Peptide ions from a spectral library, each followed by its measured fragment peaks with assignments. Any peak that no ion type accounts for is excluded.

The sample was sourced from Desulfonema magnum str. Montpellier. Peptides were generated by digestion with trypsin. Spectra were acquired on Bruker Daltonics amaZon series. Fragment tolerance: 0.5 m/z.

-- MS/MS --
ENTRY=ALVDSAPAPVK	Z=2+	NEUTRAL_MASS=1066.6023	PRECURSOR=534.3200
184.98 ... 2453 [b2]; 343.27 ... 2715 [y3]; 414.34 ... 1121 [y4]; 442.27 ... 4128 [y9^2]; 486.49 ... 1125 [b5]; 511.38 ... 9999 [y5]; 525.66 ... 4401 [parent-H2O^2]; 529.39 ... 413 [a6]; 557.28 ... 6791 [b6]; 582.45 ... 2458 [y6]
636.36 ... 217 [b7-H2O]; 654.36 ... 265 [b7]; 669.41 ... 2320 [y7]; 725.44 ... 2429 [b8]; 726.43 ... 216 [b8 iso1]; 766.46 ... 209 [y8-H2O]; 784.45 ... 4687 [y8]; 865.58 ... 488 [y9-H2O]; 883.55 ... 4721 [y9]; 921.52 ... 1429 [b10]
Chance of being right: 99%

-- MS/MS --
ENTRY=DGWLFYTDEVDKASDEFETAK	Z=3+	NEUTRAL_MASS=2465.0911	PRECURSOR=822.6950
359.16 ... 1399 [b3]; 472.20 ... 1491 [b4]; 595.41 ... 1784 [y5]; 770.90 ... 1769 [b13^2]; 792.69 ... 2264 [y14^2]; 805.53 ... 905 [b14-H2O^2]; 816.85 ... 5509 [parent-H2O^3]; 839.48 ... 2108 [y7]; 842.81 ... 1414 [y15^2]; 871.92 ... 1831 [b15^2]
883.46 ... 1626 [b7]; 924.30 ... 9416 [y16^2]; 936.86 ... 2142 [b16^2]; 997.93 ... 3098 [y17^2]; 1009.99 ... 1286 [b17^2]; 1045.57 ... 1162 [y18-H2O^2]; 1074.93 ... 878 [b18^2]; 2108.23 ... 9999 [y18]; 2231.01 ... 1072 [b19-H2O]; 2232.19 ... 905 [b19-H2O iso1]
Chance of being right: 99%

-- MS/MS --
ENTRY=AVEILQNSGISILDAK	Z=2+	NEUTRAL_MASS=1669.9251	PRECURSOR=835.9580
218.14 ... 1162 [y2]; 333.20 ... 3164 [y3]; 526.29 ... 1497 [b5]; 559.25 ... 1295 [y5]; 646.42 ... 9999 [y6]; 647.31 ... 1698 [y6 iso1]; 654.45 ... 1106 [b6]; 768.31 ... 1720 [b7]; 816.46 ... 5554 [y8]; 855.34 ... 2073 [b8]
894.57 ... 1604 [b9-H2O]; 903.61 ... 5778 [y9]; 912.37 ... 1335 [b9]; 1007.62 ... 3987 [b10-H2O]; 1017.62 ... 4837 [y10]; 1025.65 ... 6914 [b10]; 1026.51 ... 3166 [b10 iso1]; 1145.81 ... 1748 [y11]; 1146.82 ... 1042 [y11 iso1]; 1207.83 ... 1375 [b12-H2O]
1208.85 ... 1413 [b12-NH3]; 1225.81 ... 1782 [b12]; 1338.93 ... 3899 [b13]; 1453.79 ... 1296 [b14]; 1500.82 ... 3888 [y14]
Chance of being right: 99%

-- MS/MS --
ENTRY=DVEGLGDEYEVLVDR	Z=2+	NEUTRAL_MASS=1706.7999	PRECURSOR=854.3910
290.09 ... 3222 [y2]; 389.25 ... 6987 [y3]; 401.33 ... 646 [b4]; 486.27 ... 2191 [a5]; 496.35 ... 1321 [b5-H2O]; 502.34 ... 9999 [y4]; 514.32 ... 3584 [b5]; 553.43 ... 688 [b6-H2O]; 571.41 ... 1907 [b6]; 601.43 ... 2751 [y5]
682.75 ... 1241 [y12^2]; 686.38 ... 1610 [b7]; 730.46 ... 4150 [y6]; 747.37 ... 7426 [y13^2]; 788.01 ... 739 [y14-H2O^2]; 797.28 ... 1007 [y14^2 or b8-H2O]; 815.36 ... 1910 [b8]; 845.40 ... 8476 [parent-H2O^2]; 893.48 ... 4770 [y7]; 960.51 ... 667 [b9-H2O]
978.49 ... 2389 [b9]; 1107.42 ... 3794 [b10]; 1137.73 ... 787 [y9]; 1194.66 ... 8476 [y10]; 1206.62 ... 6044 [b11]; 1319.78 ... 6596 [b12]; 1418.73 ... 5029 [b13]
Chance of being right: 99%

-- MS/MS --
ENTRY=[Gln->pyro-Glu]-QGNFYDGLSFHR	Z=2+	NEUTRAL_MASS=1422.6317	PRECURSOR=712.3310
282.99 ... 1308 [b3]; 312.15 ... 1512 [y2]; 430.26 ... 2849 [b4]; 459.33 ... 649 [y3]; 546.33 ... 5141 [y4]; 562.41 ... 540 [y9-H2O^2]; 571.76 ... 1155 [y9^2]; 576.37 ... 897 [b5-NH3]; 593.33 ... 2763 [b5]; 691.17 ... 456 [b6-NH3]
698.45 ... 1022 [y6-H2O]; 703.78 ... 9999 [parent-H2O^2]; 716.36 ... 786 [y6]; 765.35 ... 2187 [b7]; 831.45 ... 3828 [y7]; 947.41 ... 397 [b9-H2O]; 994.45 ... 2951 [y8]; 1231.41 ... 530 [b11-H2O]
Chance of being right: 99%